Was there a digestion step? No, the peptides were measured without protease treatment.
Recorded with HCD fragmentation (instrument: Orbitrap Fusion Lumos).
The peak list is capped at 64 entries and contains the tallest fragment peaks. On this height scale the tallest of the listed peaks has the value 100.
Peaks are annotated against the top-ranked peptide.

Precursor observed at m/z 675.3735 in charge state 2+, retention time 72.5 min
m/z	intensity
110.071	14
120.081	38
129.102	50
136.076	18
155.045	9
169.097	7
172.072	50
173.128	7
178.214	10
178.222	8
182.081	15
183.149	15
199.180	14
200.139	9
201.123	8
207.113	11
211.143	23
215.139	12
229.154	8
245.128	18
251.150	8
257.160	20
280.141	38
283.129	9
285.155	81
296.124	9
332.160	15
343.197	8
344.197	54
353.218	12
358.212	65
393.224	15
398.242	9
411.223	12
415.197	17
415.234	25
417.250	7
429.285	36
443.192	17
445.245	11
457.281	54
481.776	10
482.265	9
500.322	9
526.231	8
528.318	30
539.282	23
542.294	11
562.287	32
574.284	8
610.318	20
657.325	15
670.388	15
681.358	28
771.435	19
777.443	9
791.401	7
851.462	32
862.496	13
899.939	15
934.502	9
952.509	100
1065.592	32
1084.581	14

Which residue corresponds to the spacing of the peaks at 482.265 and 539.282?
Observed difference: 57.017. Matching residue: glycine (G). Residue mass: 57.021.

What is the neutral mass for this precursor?
It comes to 1348.732 Da, via (m/z − 1.00728) × 2.

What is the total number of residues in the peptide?
Number of residues: 14.

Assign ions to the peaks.
182.08 y1; 283.13 y2; 411.22 y3; 482.27 y4; 539.28 y5; 610.32 y6; 681.36 y7; 851.46 y9; 952.51 y10; 1065.59 y11; 172.07 b2; 285.16 b3; 398.24 b4; 934.50 y10-H2O; 155.05 b2-NH3; 257.16 a3; 343.20 int. TGLA; 136.08 immonium Y

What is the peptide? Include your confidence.
GNLITGLAAGAKTY
Conf.: 0.99
Could also be: nothing close

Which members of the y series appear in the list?
y1, y2, y3, y4, y5, y6, y7, y9, y10 and y11.

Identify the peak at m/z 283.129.
The peak at m/z 283.129 belongs to y2, i.e. the last 2 residues (TY), charge 1+.

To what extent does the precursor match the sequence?
Theoretical m/z 675.3748; mass error -1.9 ppm.